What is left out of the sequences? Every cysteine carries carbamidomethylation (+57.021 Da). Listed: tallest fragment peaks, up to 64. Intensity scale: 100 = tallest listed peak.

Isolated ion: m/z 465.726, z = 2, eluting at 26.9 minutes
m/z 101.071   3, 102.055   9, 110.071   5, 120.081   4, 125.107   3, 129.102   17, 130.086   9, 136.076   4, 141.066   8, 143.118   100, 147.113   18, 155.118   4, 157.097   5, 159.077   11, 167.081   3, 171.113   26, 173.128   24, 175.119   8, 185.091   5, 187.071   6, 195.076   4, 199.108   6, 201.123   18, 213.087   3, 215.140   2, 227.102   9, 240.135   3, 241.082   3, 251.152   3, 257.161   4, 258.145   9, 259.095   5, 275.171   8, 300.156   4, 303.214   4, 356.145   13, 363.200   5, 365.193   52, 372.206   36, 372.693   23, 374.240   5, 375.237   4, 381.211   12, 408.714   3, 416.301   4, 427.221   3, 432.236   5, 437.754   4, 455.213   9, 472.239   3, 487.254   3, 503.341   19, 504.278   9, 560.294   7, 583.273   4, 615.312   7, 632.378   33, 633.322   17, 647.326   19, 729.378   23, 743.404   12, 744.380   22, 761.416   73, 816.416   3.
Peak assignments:
101.071: imm(Q)
102.055: imm(E)
159.077: a2
175.119: y1
187.071: b2
372.693: y6++
432.236: y3
560.294: y4
647.326: y5
744.380: y6
Suggested sequence: GEPSQAWR (probable, 90%)
PTMs: none | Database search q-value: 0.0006
Probable second peptide in the scan: LSPEEVQK (2+, m/z 465.25): y1 147.113, b2 201.123, y2 275.171, y3 374.240, b4 427.221, y6 729.378, y7 816.416

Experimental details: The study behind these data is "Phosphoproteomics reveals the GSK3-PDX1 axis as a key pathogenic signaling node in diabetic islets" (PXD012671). The study covers Homo sapiens and Mus musculus. The sample was digested using trypsin. Mass spectrometer: Q Exactive. Fragmentation method: HCD.